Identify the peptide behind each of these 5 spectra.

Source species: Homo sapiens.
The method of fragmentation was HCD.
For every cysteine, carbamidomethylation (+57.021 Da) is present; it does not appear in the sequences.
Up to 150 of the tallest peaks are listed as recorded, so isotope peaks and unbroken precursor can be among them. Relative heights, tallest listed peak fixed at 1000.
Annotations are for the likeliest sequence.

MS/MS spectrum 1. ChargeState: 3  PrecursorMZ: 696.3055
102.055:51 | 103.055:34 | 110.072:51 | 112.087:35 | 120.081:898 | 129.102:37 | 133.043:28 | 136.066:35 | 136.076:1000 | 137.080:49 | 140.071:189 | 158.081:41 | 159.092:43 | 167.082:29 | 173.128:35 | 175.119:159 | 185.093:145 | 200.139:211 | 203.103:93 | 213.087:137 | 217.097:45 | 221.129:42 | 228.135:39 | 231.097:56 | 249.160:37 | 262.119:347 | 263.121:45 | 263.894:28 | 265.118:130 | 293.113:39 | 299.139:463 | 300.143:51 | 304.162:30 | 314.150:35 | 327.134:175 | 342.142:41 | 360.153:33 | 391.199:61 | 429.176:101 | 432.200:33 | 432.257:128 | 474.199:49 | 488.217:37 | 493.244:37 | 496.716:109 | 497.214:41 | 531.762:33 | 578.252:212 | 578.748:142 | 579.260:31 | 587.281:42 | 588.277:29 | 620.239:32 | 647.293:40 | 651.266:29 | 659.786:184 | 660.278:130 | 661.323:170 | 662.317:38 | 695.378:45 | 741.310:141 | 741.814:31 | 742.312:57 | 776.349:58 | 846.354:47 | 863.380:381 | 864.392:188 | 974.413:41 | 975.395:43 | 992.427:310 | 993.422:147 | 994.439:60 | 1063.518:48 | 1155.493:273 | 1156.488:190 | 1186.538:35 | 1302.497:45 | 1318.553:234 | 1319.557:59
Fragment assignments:
  175.119 y1
  304.162 y2
  432.257 y3
  661.323 y5
  776.349 y6
  863.380 y7
  432.200 y7^2
  992.427 y8
  496.716 y8^2
  1155.493 y9
  578.252 y9^2
  1318.553 y10
  659.786 y10^2
  741.310 y11^2
  231.097 b2
  846.354 y7-NH3
  974.413 y8-H2O
  975.395 y8-NH3
  651.266 y10-NH3^2
  213.087 b2-H2O
  360.153 b3-H2O
  474.199 b4-H2O
  587.281 b5-H2O
  102.055 a1
  203.103 a2
  200.139 internal NL-CO
  228.135 internal NL
  262.119 internal FN
  265.118 internal YE-CO
  293.113 internal YE
  299.139 internal YY-CO
  327.134 internal YY
  391.199 internal NLY
  112.087 R-NH3 immonium
  120.081 F immonium
  136.076 Y immonium
  137.080 Y immonium+i
  263.121 internal FN+i
  300.143 internal YY-CO+i
  497.214 y8^2+i
  578.748 y9^2+i
  741.814 y11^2+i
  993.422 y8+i
  1156.488 y9+i
  1319.557 y10+i
Suggested sequence: ETFNLYYYESDNDKER with an M+1 precursor (90%)
Molecular formula: C92H128N22O34 | Backbone bonds with an ion: 11 of 15 | Species: Homo sapiens | Neutral mass: 2085.895 Da (M+1 peak) | Stretches of unproven order: E1-T2, F3-L5, N12-D13

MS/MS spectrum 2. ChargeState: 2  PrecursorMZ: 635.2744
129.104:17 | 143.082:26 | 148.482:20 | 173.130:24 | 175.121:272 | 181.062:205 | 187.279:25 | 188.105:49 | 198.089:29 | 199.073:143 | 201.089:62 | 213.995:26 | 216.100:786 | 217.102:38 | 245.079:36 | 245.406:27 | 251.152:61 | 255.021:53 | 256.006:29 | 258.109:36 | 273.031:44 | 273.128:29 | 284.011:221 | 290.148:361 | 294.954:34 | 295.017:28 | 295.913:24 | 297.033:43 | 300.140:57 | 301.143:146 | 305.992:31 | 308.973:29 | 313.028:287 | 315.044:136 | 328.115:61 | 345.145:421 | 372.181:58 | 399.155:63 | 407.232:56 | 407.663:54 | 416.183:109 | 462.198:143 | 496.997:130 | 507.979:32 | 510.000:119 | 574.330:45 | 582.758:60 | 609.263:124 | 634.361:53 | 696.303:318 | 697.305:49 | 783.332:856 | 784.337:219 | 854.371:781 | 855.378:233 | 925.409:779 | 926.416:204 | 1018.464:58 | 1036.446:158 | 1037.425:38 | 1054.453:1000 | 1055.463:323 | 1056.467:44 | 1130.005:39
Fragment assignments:
  175.121 y1
  290.148 y2
  462.198 y4
  609.263 y5
  696.303 y6
  783.332 y7
  854.371 y8
  925.409 y9
  1054.453 y10
  216.100 b2
  345.145 b3
  416.183 b4
  1036.446 y10-H2O
  1037.425 y10-NH3
  582.758 y11-H2O^2
  198.089 b2-H2O
  199.073 b2-NH3
  328.115 b3-NH3
  399.155 b4-NH3
  188.105 a2
  143.082 internal AA
  201.089 internal EA
  258.109 internal QE
  217.102 b2+i
  697.305 y6+i
  784.337 y7+i
  855.378 y8+i
  926.416 y9+i
  1055.463 y10+i
  1056.467 y10+2i
Suggested sequence: SQEAASSFGDDR (99%)
Molecular formula: C50H76N16O23 | Backbone bonds with an ion: 9 of 11 | Species: Homo sapiens | Neutral mass: 1268.534 Da | Stretches of unproven order: S1-Q2, G9-D10

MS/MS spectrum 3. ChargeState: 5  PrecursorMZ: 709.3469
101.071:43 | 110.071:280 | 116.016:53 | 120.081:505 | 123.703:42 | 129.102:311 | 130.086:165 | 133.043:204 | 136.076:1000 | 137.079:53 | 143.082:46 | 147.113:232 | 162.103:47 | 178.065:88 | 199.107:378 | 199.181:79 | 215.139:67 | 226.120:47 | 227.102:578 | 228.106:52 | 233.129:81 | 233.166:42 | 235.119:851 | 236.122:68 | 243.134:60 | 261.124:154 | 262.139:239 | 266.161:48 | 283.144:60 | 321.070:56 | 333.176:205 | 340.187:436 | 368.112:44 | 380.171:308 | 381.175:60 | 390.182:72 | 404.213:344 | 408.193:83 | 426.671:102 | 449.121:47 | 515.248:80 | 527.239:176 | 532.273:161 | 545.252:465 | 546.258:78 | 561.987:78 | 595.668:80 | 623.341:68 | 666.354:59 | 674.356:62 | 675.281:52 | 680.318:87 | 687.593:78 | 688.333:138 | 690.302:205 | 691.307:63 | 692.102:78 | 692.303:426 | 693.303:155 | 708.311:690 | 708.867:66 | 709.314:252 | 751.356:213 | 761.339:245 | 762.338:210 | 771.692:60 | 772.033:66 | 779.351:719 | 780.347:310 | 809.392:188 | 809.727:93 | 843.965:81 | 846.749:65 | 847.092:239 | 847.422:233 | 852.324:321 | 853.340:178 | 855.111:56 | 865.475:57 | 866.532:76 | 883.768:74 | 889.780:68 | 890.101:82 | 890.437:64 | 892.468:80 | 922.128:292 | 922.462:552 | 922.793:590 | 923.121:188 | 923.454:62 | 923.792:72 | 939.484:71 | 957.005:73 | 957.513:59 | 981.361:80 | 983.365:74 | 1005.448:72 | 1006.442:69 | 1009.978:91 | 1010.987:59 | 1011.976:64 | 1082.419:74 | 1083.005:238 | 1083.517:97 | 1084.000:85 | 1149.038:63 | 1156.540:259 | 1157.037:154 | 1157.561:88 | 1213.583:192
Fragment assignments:
  147.113 y1
  262.139 y2
  333.176 y3
  404.213 y4
  532.273 y5
  692.303 y6
  852.324 y7
  426.671 y7^2
  981.361 y8
  1082.419 y9
  1083.005 y18^2
  1156.540 y19^2
  846.749 y21^3
  889.780 y22^3
  922.128 y23^3
  235.119 b2
  545.252 b4
  779.351 b6
  390.182 b6^2
  1005.448 b8
  129.102 y1-H2O
  130.086 y1-NH3
  515.248 y5-NH3
  675.281 y6-NH3
  380.171 b3-H2O
  527.239 b4-H2O
  690.302 b5-H2O
  761.339 b6-H2O
  751.356 a6
  143.082 internal AA
  199.107 internal PE-CO
  215.139 internal EL-CO
  227.102 internal PE
  233.129 internal PY-CO
  243.134 internal EL
  261.124 internal PY
  321.070 internal CC
  340.187 internal PEL
  408.193 internal PYF
  101.071 Q immonium
  110.071 H immonium
  120.081 F immonium
  133.043 C(cam) immonium
  136.076 Y immonium
  137.079 Y immonium+i
  228.106 internal PE+i
  236.122 b2+i
  381.175 b3-H2O+i
  546.258 b4+i
  691.307 b5-H2O+i
  693.303 y6+i
  762.338 b6-H2O+i
  922.462 y23^3+i
  922.793 y23^3+2i
  923.121 y23^3+3i
  1083.517 y18^2+i
  1157.037 y19^2+i
Suggested sequence: HPYFYAPELLFFAKRYKAAFTECCQAADK (99%)
Molecular formula: C166H236N40O43S2 | Backbone bonds with an ion: 16 of 28 | Species: Homo sapiens | Neutral mass: 3541.698 Da | Stretches of unproven order: H1-P2, Y3-F4, Y5-A6, F12-F20

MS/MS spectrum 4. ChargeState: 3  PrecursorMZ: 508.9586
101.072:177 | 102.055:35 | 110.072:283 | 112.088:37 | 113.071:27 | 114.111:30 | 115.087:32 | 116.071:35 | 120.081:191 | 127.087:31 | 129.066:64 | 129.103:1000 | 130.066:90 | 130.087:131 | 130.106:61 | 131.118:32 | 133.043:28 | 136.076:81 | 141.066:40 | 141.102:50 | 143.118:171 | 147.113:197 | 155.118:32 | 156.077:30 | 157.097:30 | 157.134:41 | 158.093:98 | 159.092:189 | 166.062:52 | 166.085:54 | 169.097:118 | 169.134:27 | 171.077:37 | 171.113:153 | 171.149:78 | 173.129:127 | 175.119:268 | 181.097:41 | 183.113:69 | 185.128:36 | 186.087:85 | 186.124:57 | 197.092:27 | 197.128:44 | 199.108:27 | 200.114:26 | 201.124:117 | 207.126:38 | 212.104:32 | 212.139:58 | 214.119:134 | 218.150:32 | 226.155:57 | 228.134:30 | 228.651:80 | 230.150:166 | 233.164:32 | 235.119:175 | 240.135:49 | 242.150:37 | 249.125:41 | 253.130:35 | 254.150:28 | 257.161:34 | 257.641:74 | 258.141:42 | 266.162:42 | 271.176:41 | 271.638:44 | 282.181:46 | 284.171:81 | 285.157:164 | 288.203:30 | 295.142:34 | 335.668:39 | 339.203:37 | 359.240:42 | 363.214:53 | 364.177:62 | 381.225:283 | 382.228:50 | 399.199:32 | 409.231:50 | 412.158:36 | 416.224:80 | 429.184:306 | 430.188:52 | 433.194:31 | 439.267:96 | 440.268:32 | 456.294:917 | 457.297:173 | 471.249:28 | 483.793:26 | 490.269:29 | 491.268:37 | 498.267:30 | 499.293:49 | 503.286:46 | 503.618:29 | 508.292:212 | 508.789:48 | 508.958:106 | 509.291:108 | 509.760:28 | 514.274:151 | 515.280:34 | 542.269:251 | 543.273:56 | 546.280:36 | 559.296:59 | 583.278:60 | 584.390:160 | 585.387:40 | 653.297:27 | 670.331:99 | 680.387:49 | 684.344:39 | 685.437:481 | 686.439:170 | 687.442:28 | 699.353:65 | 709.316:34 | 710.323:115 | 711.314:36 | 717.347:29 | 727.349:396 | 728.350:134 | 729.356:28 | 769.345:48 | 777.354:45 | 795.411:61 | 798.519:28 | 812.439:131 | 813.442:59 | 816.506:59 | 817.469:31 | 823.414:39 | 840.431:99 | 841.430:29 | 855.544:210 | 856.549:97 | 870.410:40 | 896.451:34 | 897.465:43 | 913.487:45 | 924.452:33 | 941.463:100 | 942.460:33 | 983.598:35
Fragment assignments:
  175.119 y1
  288.203 y2
  359.240 y3
  456.294 y4
  228.651 y4^2
  584.390 y5
  685.437 y6
  798.519 y7
  855.544 y8
  983.598 y9
  429.184 b3
  542.269 b4
  271.638 b4^2
  670.331 b5
  335.668 b5^2
  727.349 b6
  364.177 b6^2
  840.431 b7
  471.249 b8^2
  158.093 y1-NH3
  271.176 y2-NH3
  439.267 y4-NH3
  483.793 y9-NH3^2
  412.158 b3-NH3
  653.297 b5-NH3
  710.323 b6-NH3
  823.414 b7-NH3
  924.452 b8-NH3
  514.274 a4
  699.353 a6
  812.439 a7
  503.286 precursor-NH3^3
  508.958 precursor^3
  282.181 internal PAI
  101.072 Q immonium
  112.088 R-NH3 immonium
  430.188 b3+i
  440.268 y4-NH3+i
  457.297 y4+i
  503.618 precursor-NH3^3+i
  509.291 precursor^3+i
  515.280 a4+i
  543.273 b4+i
  686.439 y6+i
  687.442 y6+2i
  728.350 b6+i
  729.356 b6+2i
  813.442 a7+i
  841.430 b7+i
  856.549 y8+i
Suggested sequence: (+43.01)-RDNIQGITKPAIR (99%)
Molecular formula: C64H113N23O20 | Backbone bonds with an ion: 10 of 12 | Species: Homo sapiens | Neutral mass: 1523.854 Da | Stretches of unproven order: R1-N3

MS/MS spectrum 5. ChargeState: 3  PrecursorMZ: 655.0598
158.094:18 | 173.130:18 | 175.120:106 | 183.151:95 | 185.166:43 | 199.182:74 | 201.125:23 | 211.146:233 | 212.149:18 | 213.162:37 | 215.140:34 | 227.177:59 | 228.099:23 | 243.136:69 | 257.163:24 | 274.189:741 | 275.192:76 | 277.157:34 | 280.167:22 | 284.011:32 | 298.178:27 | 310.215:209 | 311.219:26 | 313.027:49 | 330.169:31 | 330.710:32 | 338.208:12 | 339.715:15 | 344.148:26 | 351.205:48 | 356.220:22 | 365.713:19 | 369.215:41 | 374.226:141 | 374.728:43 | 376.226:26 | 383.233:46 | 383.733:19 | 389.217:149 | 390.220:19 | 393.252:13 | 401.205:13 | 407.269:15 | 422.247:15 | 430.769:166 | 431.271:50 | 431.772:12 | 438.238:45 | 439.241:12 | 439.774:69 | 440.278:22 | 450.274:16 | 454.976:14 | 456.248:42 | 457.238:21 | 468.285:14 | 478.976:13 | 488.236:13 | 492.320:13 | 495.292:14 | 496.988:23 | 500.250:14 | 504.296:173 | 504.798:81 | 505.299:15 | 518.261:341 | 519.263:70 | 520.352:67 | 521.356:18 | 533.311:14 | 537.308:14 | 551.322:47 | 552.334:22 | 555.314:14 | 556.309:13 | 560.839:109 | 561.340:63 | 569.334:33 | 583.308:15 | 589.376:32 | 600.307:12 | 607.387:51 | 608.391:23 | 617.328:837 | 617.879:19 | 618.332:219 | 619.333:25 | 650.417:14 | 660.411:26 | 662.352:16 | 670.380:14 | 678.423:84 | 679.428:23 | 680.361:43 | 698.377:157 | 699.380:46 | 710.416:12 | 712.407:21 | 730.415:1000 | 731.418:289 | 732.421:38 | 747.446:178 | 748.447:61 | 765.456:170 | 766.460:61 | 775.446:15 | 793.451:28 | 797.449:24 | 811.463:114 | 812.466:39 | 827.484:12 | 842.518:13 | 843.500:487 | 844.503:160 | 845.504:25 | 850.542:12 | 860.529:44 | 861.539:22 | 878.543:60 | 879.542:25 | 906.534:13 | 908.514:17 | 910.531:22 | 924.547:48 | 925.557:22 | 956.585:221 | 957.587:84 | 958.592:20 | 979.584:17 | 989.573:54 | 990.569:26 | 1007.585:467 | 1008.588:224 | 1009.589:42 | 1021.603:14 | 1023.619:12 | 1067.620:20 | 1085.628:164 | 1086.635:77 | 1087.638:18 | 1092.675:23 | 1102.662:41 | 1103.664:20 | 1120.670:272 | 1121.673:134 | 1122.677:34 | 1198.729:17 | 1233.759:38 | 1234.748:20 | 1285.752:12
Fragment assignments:
  175.120 y1
  274.189 y2
  389.217 y3
  518.261 y4
  617.328 y5
  730.415 y6
  365.713 y6^2
  843.500 y7
  956.585 y8
  1085.628 y9
  1285.752 y11
  827.484 y15^2
  211.146 b2
  310.215 b3
  407.269 b4
  520.352 b5
  607.387 b6
  678.423 b7
  765.456 b8
  878.543 b9
  1007.585 b10
  1120.670 b11
  1233.759 b12
  158.094 y1-NH3
  257.163 y2-NH3
  500.250 y4-H2O
  600.307 y5-NH3
  712.407 y6-H2O
  1067.620 y9-H2O
  670.380 y12-NH3^2
  924.547 y17-H2O^2
  589.376 b6-H2O
  660.411 b7-H2O
  747.446 b8-H2O
  860.529 b9-H2O
  989.573 b10-H2O
  1102.662 b11-H2O
  183.151 a2
  850.542 a9
  979.584 a10
  1092.675 a11
  173.130 internal LS-CO
  185.166 internal LV-CO
  199.182 internal LI-CO
  201.125 internal LS
  213.162 internal LV
  215.140 internal IE-CO
  227.177 internal LI
  243.136 internal IE
  280.167 internal PLS-H2O
  298.178 internal PLS
  330.169 internal SIE
  338.208 internal IEL-H2O
  344.148 internal VED
  356.220 internal IEL
  369.215 internal PLSA
  401.205 internal ASIE
  456.248 internal PLSAS
  569.334 internal PLSASI
  212.149 b2+i
  275.192 y2+i
  311.219 b3+i
  390.220 y3+i
  519.263 y4+i
  521.356 b5+i
  608.391 b6+i
  618.332 y5+i
  619.333 y5+2i
  679.428 b7+i
  731.418 y6+i
  732.421 y6+2i
  748.447 b8-H2O+i
  766.460 b8+i
  844.503 y7+i
  845.504 y7+2i
  861.539 b9-H2O+i
  879.542 b9+i
  957.587 y8+i
  958.592 y8+2i
  990.569 b10-H2O+i
  1008.588 b10+i
  1009.589 b10+2i
  1086.635 y9+i
  1087.638 y9+2i
  1103.664 b11-H2O+i
  1121.673 b11+i
  1122.677 b11+2i
Suggested sequence: PLVPLSASIELILVEDVR (99%)
Molecular formula: C90H155N21O27 | Backbone bonds with an ion: 16 of 17 | Species: Homo sapiens | Neutral mass: 1962.158 Da | Stretches of unproven order: P1-L2